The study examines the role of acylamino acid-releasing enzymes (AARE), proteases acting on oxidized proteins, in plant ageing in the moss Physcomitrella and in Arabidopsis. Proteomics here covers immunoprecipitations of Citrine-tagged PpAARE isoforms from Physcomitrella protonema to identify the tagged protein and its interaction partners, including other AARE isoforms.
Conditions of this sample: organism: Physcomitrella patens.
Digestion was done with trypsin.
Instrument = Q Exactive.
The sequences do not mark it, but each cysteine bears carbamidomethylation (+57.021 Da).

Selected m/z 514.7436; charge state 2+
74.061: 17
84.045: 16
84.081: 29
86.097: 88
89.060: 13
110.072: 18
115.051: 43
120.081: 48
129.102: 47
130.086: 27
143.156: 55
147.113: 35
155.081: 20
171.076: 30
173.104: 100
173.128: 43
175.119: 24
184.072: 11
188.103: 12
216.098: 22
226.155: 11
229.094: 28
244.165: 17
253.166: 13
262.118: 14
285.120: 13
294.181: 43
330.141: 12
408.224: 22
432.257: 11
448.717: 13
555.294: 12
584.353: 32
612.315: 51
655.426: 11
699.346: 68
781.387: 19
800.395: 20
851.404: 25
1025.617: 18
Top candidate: GGNTSGFNFK, probability 0.99
Calculated monoisotopic mass: 1027.4723 Da
Explained intensity: 45%
Bond coverage: 8 of 9
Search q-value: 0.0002
Source protein: TPX2 C-terminal domain-containing protein (PHYPA_027792, A0A2K1IIK0)
Location: 222-231
Residues whose order the peaks leave open: none
Annotated peaks:
74.061: 17 = Imm-T
84.045: 16 = ?
84.081: 29 = Imm-K-NH3
86.097: 88 = ?
89.060: 13 = ?
110.072: 18 = ?
115.051: 43 = b2+
120.081: 48 = Imm-F
129.102: 47 = y1-H2O+
130.086: 27 = y1-NH3+
143.156: 55 = ?
147.113: 35 = y1+
155.081: 20 = ?
171.076: 30 = ?
173.104: 100 = ?
173.128: 43 = ?
175.119: 24 = ?
184.072: 11 = ?
188.103: 12 = ?
216.098: 22 = ?
226.155: 11 = ?
229.094: 28 = b3+
244.165: 17 = ?
253.166: 13 = ?
262.118: 14 = ?
285.120: 13 = ?
294.181: 43 = y2+
330.141: 12 = b4+
408.224: 22 = y3+
432.257: 11 = ?
448.717: 13 = y8-H2O++
555.294: 12 = y4+
584.353: 32 = ?
612.315: 51 = y5+
655.426: 11 = ?
699.346: 68 = y6+
781.387: 19 = ?
800.395: 20 = y7+
851.404: 25 = ?
1025.617: 18 = ?